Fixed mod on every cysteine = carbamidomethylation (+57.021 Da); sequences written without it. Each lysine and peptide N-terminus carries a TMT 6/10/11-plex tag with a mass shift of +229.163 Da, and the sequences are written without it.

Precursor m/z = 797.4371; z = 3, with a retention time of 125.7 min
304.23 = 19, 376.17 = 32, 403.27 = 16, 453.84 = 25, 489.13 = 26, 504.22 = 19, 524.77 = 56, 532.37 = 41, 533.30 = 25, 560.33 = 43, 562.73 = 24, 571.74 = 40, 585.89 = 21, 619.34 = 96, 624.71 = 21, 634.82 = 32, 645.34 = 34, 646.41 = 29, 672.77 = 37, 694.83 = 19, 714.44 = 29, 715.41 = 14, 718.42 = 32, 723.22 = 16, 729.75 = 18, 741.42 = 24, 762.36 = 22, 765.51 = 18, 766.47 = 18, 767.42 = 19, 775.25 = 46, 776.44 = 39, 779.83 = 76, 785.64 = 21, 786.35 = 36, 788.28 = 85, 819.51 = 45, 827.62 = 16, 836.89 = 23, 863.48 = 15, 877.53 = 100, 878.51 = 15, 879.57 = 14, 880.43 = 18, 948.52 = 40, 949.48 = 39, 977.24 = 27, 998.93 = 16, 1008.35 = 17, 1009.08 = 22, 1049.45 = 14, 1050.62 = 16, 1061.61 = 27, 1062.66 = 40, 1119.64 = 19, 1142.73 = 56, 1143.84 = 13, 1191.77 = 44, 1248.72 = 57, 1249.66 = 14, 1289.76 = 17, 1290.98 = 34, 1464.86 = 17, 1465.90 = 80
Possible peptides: {"FGASDGAAAAAEPLLTVDQK": "fairly confident"}
Modified residues: only the fixed ones | Molecular formula: C100[13C]8H174N24[15N]2O34 | Bonds covered: 10 of 19 | Protein's organism: Paratrimastix pyriformis
Marked peaks:
304.23 = 19 ?, 376.17 = 32 y1, 403.27 = 16 ?, 453.84 = 25 b8^2+, 489.13 = 26 ?, 504.22 = 19 y2, 524.77 = 56 b10^2+, 532.37 = 41 ?, 533.30 = 25 ?, 560.33 = 43 b11^2+, 562.73 = 24 ?, 571.74 = 40 ?, 585.89 = 21 ?, 619.34 = 96 y3, 624.71 = 21 b12^2+, 634.82 = 32 ?, 645.34 = 34 ?, 646.41 = 29 ?, 672.77 = 37 ?, 694.83 = 19 ?, 714.44 = 29 ?, 715.41 = 14 ?, 718.42 = 32 y4, 723.22 = 16 ?, 729.75 = 18 b14^2+, 741.42 = 24 ?, 762.36 = 22 ?, 765.51 = 18 ?, 766.47 = 18 ?, 767.42 = 19 ?, 775.25 = 46 ?, 776.44 = 39 ?, 779.83 = 76 ?, 785.64 = 21 ?, 786.35 = 36 b15^2+, 788.28 = 85 ?, 819.51 = 45 y5, 827.62 = 16 ?, 836.89 = 23 b16^2+, 863.48 = 15 ?, 877.53 = 100 b17-H2O^2+, 878.51 = 15 ?, 879.57 = 14 ?, 880.43 = 18 ?, 948.52 = 40 ?, 949.48 = 39 ?, 977.24 = 27 ?, 998.93 = 16 ?, 1008.35 = 17 b19^2+, 1009.08 = 22 ?, 1049.45 = 14 ?, 1050.62 = 16 ?, 1061.61 = 27 ?, 1062.66 = 40 ?, 1119.64 = 19 b11, 1142.73 = 56 y8, 1143.84 = 13 y8 13C, 1191.77 = 44 ?, 1248.72 = 57 b12, 1249.66 = 14 b12 13C, 1289.76 = 17 ?, 1290.98 = 34 ?, 1464.86 = 17 ?, 1465.90 = 80 ?

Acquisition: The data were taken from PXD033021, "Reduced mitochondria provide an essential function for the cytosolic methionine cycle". This one is from Paratrimastix pyriformis. Experimental condition: material: cells; tmt channels: differential centrifugation subcellular fractions (LOPIT). The protein sample was treated with trypsin for digestion. Acquisition: CID on Orbitrap Fusion. Fragment tolerance: 0.5 m/z.